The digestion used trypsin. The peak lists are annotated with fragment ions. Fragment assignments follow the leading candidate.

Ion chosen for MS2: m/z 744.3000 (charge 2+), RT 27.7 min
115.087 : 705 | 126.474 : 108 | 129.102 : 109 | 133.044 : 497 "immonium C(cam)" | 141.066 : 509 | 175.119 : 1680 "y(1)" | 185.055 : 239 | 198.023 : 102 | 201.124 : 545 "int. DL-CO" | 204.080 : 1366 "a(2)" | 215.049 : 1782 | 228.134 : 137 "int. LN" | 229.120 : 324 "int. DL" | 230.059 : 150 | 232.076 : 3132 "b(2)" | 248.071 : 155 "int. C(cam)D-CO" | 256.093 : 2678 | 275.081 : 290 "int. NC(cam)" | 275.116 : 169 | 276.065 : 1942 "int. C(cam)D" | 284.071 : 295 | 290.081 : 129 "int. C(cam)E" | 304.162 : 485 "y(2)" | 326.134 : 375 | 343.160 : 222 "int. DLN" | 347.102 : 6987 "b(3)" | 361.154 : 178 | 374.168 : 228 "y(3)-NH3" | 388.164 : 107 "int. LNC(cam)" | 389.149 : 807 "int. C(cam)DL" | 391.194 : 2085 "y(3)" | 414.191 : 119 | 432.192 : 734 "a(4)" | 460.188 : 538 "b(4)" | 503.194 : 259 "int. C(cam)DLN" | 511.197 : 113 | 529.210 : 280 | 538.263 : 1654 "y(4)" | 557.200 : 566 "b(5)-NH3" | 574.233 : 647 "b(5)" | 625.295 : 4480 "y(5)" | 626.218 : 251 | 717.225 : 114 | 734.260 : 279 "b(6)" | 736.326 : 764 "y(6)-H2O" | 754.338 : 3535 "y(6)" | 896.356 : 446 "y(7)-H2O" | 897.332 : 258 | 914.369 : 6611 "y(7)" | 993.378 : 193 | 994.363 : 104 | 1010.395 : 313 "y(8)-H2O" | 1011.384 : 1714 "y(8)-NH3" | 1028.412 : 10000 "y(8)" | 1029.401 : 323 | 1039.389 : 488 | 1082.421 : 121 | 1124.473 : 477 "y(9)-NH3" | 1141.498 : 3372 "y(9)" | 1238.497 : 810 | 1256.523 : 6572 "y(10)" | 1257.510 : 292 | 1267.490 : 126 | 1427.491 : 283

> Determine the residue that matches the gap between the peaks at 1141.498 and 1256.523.
They sit 115.025 apart, and that matches aspartate (D) (residue mass 115.027).

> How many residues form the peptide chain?
Peptide length = 12 residues.

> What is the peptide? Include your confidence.
AC(cam)DLNC(cam)ESFSER, near certain, 99%

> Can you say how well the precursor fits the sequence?
+2.5 ppm, based on a calculated m/z of 744.2981.

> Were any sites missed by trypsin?
Zero missed sites.

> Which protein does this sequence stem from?
Dopey N-terminal domain-containing protein (SMACR_00389, A0A8S8ZNZ1), residues 645 to 656.